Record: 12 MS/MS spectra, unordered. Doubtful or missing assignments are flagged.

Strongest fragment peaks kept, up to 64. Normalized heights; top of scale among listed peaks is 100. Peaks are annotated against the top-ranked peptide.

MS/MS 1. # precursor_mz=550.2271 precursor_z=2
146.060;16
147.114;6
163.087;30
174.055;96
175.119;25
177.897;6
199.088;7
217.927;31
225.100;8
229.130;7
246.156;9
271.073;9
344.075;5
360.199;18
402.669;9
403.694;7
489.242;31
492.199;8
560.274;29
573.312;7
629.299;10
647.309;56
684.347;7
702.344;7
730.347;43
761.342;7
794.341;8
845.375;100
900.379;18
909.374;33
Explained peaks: 175.119 y(1) | 174.055 b(1) | 909.374 y(9)-NH3
Proposed peptides:
#1 (+42.01)-MSGGSADYNR: 60%
Measured neutral mass: 1098.440 Da

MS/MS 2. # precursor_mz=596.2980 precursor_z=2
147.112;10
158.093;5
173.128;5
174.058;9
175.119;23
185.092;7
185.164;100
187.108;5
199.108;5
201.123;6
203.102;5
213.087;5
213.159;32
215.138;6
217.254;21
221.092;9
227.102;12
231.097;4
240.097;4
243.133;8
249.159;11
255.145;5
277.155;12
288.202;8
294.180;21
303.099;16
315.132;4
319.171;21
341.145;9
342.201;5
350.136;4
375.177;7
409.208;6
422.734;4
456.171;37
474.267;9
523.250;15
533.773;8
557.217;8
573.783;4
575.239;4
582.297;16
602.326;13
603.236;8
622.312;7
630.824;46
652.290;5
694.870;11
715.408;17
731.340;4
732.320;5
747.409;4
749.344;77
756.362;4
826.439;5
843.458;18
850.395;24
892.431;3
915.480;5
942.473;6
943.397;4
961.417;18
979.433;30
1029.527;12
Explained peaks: 147.112 y(1) | 294.180 y(2) | 409.208 y(3) | 523.250 y(4) | 652.290 y(5) | 749.344 y(6) | 375.177 y(6) 2+ | 850.395 y(7) | 979.433 y(8) | 213.159 b(2) | 342.201 b(3) | 277.155 y(2)-NH3 | 731.340 y(6)-H2O | 732.320 y(6)-NH3 | 961.417 y(8)-H2O | 185.164 a(2) | 199.108 int(TP) | 203.102 int(ET-CO) | 213.087 int(ET-H2O) | 215.138 int(IE-CO) | 227.102 int(PE) | 231.097 int(ET) | 243.133 int(IE) | 341.145 int(PEN) | 456.171 int(PEND) | 603.236 int(PENDF)
Proposed peptides:
#1 VIETPENDFK: 99%
Mods: none
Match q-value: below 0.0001
From protein: Nuclear speckle splicing regulatory protein 1 (NSRP1, Q9H0G5)
Protein positions: 272-281
Taxon: Homo sapiens
Measured neutral mass: 1190.581 Da

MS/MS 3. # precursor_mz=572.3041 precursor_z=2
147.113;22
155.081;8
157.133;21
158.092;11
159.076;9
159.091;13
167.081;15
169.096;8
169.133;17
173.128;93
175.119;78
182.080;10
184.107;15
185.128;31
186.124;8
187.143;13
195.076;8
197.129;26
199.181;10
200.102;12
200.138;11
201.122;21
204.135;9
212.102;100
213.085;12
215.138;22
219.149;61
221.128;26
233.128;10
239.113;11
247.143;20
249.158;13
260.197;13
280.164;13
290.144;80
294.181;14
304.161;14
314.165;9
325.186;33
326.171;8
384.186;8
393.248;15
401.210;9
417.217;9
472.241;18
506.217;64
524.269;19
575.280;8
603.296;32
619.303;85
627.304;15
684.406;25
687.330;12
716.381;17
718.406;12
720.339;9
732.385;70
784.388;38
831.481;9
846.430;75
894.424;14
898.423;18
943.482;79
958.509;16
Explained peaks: 175.119 y(1) | 290.144 y(2) | 506.217 y(4) | 619.303 y(5) | 732.385 y(6) | 846.430 y(7) | 943.482 y(8) | 472.241 y(8) 2+ | 201.122 b(2) | 158.092 y(1)-NH3 | 280.164 b(3)-H2O | 173.128 a(2) | 184.107 int(PN-CO) | 187.143 int(LT-CO) | 197.129 int(LT-H2O) | 212.102 int(PN) | 215.138 int(LT) | 325.186 int(LPN)
Proposed peptides:
#1 SLPNILTDDR: 99%
Mods: none
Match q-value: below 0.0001
From protein: Nucleolar protein 10 (NOL10, Q9BSC4)
Protein positions: 475-484
Taxon: Homo sapiens
Measured neutral mass: 1142.594 Da

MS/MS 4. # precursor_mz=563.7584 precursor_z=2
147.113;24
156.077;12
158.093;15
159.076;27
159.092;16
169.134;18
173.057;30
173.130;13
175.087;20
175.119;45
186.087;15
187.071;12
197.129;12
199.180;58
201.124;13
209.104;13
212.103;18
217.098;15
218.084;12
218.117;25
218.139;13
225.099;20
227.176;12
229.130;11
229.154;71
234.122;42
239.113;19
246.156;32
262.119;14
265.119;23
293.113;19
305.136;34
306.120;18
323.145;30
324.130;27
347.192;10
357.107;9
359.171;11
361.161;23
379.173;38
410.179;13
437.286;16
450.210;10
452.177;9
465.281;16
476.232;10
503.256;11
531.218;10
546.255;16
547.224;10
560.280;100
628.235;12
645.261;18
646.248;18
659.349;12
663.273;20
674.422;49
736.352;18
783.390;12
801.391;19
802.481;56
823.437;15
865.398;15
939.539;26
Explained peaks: 147.113 y(1) | 347.192 y(3) | 476.232 y(4) | 736.352 y(6) | 865.398 y(7) | 262.119 b(2) | 234.122 a(2)
Proposed peptides:
#1 NFELM(+15.99)EAEK: 90%
Mods: oxidation on M5
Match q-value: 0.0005
From protein: Erlin-1 (ERLIN1, O75477)
Protein positions: 184-192
Taxon: Homo sapiens
Measured neutral mass: 1125.502 Da

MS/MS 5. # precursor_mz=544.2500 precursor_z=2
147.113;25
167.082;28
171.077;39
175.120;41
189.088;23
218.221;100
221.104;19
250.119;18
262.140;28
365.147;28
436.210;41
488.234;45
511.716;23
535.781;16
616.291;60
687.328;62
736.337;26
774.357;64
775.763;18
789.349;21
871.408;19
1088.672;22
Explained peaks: 147.113 y(1) | 262.140 y(2) | 488.234 y(4) | 616.291 y(6) | 687.328 y(7) | 774.357 y(8) | 871.408 y(9) | 436.210 y(9) 2+ | 189.088 a(2)
Proposed peptides:
#1 ESPSAAGPEDK: 99%
Mods: none
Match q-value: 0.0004
From protein: MAP7 domain-containing protein 1 (MAP7D1, Q3KQU3)
Protein positions: 516-526
Taxon: Homo sapiens
Measured neutral mass: 1086.485 Da

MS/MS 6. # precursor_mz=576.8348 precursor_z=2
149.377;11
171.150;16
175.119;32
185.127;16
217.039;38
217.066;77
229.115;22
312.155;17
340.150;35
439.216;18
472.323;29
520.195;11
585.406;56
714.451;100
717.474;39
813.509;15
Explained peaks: 175.119 y(1) | 472.323 y(4) | 585.406 y(5) | 714.451 y(6) | 813.509 y(7) | 340.150 b(3) | 439.216 b(4) | 312.155 a(3) | 185.127 int(LA) | 229.115 int(EV)
Proposed peptides:
#1 (-17.03)-QEVVELLLAR: 99%
Mods: cyclisation to pyroglutamate on the N-terminus
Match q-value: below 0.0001
From protein: Ankyrin repeat domain-containing protein 17 (ANKRD17, O75179)
Protein positions: 1163-1172
Taxon: Homo sapiens
Measured neutral mass: 1151.655 Da

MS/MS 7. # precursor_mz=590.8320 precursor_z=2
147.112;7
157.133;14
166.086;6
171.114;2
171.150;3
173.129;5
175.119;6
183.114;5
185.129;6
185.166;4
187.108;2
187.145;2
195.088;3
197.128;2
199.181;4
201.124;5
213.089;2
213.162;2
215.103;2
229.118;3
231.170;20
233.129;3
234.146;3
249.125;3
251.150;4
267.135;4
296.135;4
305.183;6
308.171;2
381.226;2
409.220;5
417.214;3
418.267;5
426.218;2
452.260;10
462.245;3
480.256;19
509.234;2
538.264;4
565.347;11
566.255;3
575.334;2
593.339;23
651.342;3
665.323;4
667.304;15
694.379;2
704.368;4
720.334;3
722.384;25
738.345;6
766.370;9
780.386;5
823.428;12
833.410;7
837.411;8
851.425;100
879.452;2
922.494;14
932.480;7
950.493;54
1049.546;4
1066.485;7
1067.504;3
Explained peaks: 175.119 y(1) | 185.129 b(2) | 538.264 b(5) | 651.342 b(6) | 722.384 b(7) | 704.368 b(7)-H2O | 157.133 a(2)
Proposed peptides:
#1 ALDHTLARQR: 90%
Mods: none
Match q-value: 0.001
From protein: von Willebrand factor A domain-containing protein 7 (VWA7, Q9Y334)
Protein positions: 153-162
Taxon: Homo sapiens
Measured neutral mass: 1179.649 Da

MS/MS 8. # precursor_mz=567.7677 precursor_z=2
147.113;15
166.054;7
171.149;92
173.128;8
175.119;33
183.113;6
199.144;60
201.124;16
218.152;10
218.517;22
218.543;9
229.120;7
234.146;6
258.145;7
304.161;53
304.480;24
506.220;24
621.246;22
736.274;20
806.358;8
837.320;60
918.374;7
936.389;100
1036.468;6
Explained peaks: 175.119 y(1) | 304.161 y(2) | 506.220 y(4) | 621.246 y(5) | 736.274 y(6) | 837.320 y(7) | 936.389 y(8) | 199.144 b(2) | 918.374 y(8)-H2O | 171.149 a(2) | 173.128 int(VT-CO) | 183.113 int(VT-H2O) | 201.124 int(VT)
Proposed peptides:
#1 VVVTDDSDER: 99%
Mods: none
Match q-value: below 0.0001
From protein: Myb-binding protein 1A (MYBBP1A, Q9BQG0)
Protein positions: 705-714
Taxon: Homo sapiens
Measured neutral mass: 1133.521 Da

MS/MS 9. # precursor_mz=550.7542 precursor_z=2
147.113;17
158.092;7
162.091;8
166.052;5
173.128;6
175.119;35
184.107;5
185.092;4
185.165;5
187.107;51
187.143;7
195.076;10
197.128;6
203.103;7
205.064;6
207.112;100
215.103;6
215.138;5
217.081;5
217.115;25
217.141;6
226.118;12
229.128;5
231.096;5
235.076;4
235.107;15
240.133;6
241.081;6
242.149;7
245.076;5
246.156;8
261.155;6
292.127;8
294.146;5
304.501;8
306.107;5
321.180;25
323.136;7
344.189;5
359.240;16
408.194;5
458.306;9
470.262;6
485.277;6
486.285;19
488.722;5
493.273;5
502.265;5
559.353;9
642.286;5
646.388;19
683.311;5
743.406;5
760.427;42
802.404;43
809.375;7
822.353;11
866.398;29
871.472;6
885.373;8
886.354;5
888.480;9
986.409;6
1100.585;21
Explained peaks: 147.113 y(1) | 321.180 y(3) | 809.375 y(8) | 866.398 y(9) | 235.107 b(2) | 292.127 b(3) | 217.115 y(2)-NH3 | 802.404 y(9)-CH4SO | 207.112 a(2)
Proposed peptides:
#1 SFGGGM(+15.99)NLSSK: 90%
Mods: oxidation on M6
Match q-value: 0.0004
From protein: Mitochondrial-processing peptidase subunit beta (PMPCB, O75439)
Protein positions: 326-336
Taxon: Homo sapiens
Measured neutral mass: 1099.494 Da

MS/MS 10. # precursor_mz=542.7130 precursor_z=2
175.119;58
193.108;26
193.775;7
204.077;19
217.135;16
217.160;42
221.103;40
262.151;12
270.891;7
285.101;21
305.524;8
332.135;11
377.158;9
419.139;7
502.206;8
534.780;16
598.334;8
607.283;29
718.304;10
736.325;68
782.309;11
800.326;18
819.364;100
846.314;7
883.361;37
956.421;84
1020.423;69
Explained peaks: 175.119 y(1) | 800.326 y(6) | 285.101 b(2) | 607.283 y(5)-CH4SO | 736.325 y(6)-CH4SO | 782.309 y(6)-H2O | 883.361 y(7)-CH4SO | 221.103 b(2)-CH4SO | 846.314 b(7)-CH4SO
Proposed peptides:
#1 HM(+15.99)EM(+15.99)YADR: 90%
Mods: oxidation on M2 and oxidation on M4
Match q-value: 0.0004
From protein: Acetyl-CoA carboxylase 1 (ACACA, Q13085)
Protein positions: 2104-2111
Taxon: Homo sapiens
Measured neutral mass: 1083.411 Da

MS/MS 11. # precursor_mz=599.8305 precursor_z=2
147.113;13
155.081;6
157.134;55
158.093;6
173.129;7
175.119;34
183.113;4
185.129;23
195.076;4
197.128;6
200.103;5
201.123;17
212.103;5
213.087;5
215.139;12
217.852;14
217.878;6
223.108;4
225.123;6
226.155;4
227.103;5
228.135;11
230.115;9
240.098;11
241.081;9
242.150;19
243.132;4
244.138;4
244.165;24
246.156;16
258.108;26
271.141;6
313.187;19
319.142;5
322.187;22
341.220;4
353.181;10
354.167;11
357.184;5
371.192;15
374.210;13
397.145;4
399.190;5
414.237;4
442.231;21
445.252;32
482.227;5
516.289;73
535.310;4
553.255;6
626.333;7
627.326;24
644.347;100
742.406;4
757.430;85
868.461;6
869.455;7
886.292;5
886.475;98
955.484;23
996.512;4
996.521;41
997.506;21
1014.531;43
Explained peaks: 175.119 y(1) | 246.156 y(2) | 445.252 y(4) | 516.289 y(5) | 644.347 y(6) | 757.430 y(7) | 886.475 y(8) | 1014.531 y(9) | 185.129 b(2) | 313.187 b(3) | 442.231 b(4) | 158.093 y(1)-NH3 | 627.326 y(6)-NH3 | 868.461 y(8)-H2O | 869.455 y(8)-NH3 | 996.521 y(9)-H2O | 997.506 y(9)-NH3 | 157.134 a(2) | 414.237 a(4) | 200.103 int(QA) | 215.139 int(EL-CO) | 225.123 int(EL-H2O) | 230.115 int(QE-CO) | 240.098 int(QE-H2O) | 242.150 int(LQ) | 243.132 int(EL) | 258.108 int(QE) | 271.141 int(QAA) | 353.181 int(LQE-H2O) | 371.192 int(LQE)
Proposed peptides:
#1 ALQELQAAQAR: 99%
Mods: none
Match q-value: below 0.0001
From protein: KN motif and ankyrin repeat domain-containing protein 2 (KANK2, Q63ZY3)
Protein positions: 299-309
Taxon: Homo sapiens
Measured neutral mass: 1197.646 Da

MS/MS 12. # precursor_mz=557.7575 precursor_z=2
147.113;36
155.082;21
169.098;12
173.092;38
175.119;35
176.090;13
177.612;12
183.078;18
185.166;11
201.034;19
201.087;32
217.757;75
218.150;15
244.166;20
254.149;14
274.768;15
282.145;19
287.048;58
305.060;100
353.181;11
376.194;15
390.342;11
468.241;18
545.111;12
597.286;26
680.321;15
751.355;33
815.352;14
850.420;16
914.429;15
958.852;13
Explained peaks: 147.113 y(1) | 218.150 y(2) | 468.241 y(4) | 597.286 y(5) | 815.352 y(7) | 914.429 y(8) | 201.087 b(2) | 680.321 y(6)-CH4SO | 183.078 b(2)-H2O | 282.145 b(3)-H2O | 353.181 b(4)-H2O | 173.092 a(2)
Proposed peptides:
#1 EAVAM(+15.99)ESYAK: 99%
Mods: oxidation on M5
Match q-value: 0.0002
From protein: T-complex protein 1 subunit beta (CCT2, P78371)
Protein positions: 432-441
Taxon: Homo sapiens
Measured neutral mass: 1113.500 Da

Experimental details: Sample: Homo sapiens. The study tests a T2A self-cleaving peptide and a non-cleavable mutant as matched controls for TurboID proximity labeling, so that the protein of interest is present in both experimental and control setups. It is applied to find interactors of the glucocorticoid receptor and the SARS-CoV-2 nucleocapsid and NSP7 proteins in doxycycline-inducible human cells. Proteolytic enzyme: trypsin. Measured on Q Exactive HF. The software merged each recognised isotope cluster into one peak at charge 1.